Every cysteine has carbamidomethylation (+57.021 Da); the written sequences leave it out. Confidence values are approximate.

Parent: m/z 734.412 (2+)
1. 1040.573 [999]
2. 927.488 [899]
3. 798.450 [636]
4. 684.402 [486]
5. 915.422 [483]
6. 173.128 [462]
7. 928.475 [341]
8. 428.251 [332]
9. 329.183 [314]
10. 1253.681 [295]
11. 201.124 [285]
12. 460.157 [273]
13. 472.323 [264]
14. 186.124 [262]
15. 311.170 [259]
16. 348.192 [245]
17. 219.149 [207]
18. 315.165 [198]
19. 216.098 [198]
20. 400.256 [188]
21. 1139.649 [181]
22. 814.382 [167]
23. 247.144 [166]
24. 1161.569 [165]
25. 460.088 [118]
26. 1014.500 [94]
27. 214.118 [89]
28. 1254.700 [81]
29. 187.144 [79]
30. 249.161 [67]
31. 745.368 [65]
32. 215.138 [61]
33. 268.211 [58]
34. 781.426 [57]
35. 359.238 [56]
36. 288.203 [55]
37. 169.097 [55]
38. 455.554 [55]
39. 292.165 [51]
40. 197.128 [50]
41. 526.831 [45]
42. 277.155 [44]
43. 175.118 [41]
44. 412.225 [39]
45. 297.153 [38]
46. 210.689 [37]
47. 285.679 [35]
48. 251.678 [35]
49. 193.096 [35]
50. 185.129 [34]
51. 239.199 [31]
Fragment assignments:
| m/z | ion |
|---|---|
| 175.118 | y1 +R |
| 288.203 | y2 +L |
| 359.238 | y3 +A |
| 472.323 | y4 +L |
| 684.402 | y6 +PD |
| 798.450 | y7 +N |
| 927.488 | y8 +Q[Deamidated] |
| 1040.573 | y9 +L |
| 1139.649 | y10 +V |
| 1253.681 | y11 +N |
| 215.138 | b2 +IT |
| 329.183 | b3 +N |
| 428.251 | b4 +V |
| 781.426 | y7-NH3 |
| 197.128 | b2-H2O |
| 311.170 | b3-H2O |
| 187.144 | a2 |
| 400.256 | a4 |
| 185.129 | int. LA |
| 186.124 | int. NV-CO |
| 214.118 | int. NV |
| 216.098 | int. TN |
| 297.153 | int. TNV-H2O |
| 315.165 | int. TNV |
Candidate: ITNVLQ[Deamidated]NPDLALR
Chance of being right: 99%
Other candidates: none found
Modifications: deamidation on Q6
Elemental formula: C64H110N18O21
Share of listed intensity explained: 62%
Backbone bonds with an ion: 10 of 12
From protein: Clathrin heavy chain 1 (CLTC, Q00610)
Residues: 338-350
Organism: Homo sapiens
Order not shown by the fragments: I1-T2, P8-D9

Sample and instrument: The sample analysed here came from Homo sapiens. Experimental condition: strain: U2OS; material: whole cell lysate; method: SILAC (light vs heavy arginine), Q Exactive Top10 DDA. How were the ions fragmented? By HCD.